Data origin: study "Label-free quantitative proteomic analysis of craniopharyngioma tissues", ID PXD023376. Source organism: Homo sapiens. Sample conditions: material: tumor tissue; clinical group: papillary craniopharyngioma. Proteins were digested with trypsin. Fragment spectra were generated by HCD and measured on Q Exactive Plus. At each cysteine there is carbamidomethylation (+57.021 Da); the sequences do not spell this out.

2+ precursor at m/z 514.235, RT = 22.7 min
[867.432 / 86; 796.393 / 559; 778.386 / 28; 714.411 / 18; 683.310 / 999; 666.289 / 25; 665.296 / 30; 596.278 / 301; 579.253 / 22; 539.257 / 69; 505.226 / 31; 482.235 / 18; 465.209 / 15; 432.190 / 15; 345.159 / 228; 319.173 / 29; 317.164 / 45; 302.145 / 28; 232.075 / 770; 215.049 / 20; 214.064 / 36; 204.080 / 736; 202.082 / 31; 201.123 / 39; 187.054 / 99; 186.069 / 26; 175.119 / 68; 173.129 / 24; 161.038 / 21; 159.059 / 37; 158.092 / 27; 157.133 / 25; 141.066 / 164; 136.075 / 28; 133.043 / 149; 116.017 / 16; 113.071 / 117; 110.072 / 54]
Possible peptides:
1) CAISGGYGSR: 99%
Formula: C41H66N14O15S | Share of listed intensity explained: 88% | Bond coverage: 8 of 9 | Precursor neutral mass: 1026.455 Da
Fragment ions: 133.04 (a1+) | 136.08 (immonium Y) | 158.09 (y1-NH3+) | 173.13 (int(IS-CO)) | 175.12 (y1+) | 201.12 (int(IS)) | 202.08 (int(SGG)) | 204.08 (a2+) | 214.06 (b2-H2O+) | 232.08 (b2+) | 302.15 (y3-NH3+) | 317.16 (a3+) | 319.17 (y3+) | 345.16 (b3+) | 432.19 (b4+) | 465.21 (y4-NH3+) | 482.24 (y4+) | 505.23 (prec-H2O++) | 539.26 (y5+) | 579.25 (y6-NH3+) | 596.28 (y6+) | 665.30 (y7-H2O+) | 666.29 (y7-NH3+) | 683.31 (y7+) | 778.39 (y8-H2O+) | 796.39 (y8+) | 867.43 (y9+)